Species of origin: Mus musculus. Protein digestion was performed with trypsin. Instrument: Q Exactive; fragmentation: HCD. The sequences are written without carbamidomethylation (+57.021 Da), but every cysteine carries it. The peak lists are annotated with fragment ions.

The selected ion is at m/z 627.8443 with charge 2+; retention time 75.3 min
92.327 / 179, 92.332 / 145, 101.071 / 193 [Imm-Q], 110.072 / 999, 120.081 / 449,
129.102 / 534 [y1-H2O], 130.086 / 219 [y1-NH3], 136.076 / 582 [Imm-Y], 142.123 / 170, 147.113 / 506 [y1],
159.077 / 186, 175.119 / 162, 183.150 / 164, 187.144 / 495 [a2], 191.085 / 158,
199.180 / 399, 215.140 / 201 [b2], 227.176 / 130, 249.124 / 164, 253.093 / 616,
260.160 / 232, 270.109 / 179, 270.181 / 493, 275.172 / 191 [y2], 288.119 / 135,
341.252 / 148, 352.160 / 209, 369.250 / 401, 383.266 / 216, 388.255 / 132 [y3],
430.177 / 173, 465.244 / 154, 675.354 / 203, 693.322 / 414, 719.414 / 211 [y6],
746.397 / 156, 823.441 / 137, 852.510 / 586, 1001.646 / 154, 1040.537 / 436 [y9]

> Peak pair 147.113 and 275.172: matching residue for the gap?
The observed gap, 128.059, agrees with the residue mass of glutamine (Q), 128.059.

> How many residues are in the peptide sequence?
11 amino acid residues.

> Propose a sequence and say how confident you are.
LTGTYSIMIQK [high, 99%]

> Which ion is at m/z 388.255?
The signal at m/z 388.255 corresponds to y3, namely the last 3 residues (IQK), charge 1+.

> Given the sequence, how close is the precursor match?
The theoretical value, m/z 627.8418, yields a relative error of +4.1 ppm.

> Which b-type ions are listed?
b2.

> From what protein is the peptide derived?
Transient receptor potential cation channel subfamily V member 4 (Trpv4, Q9EPK8), residues 598 to 608.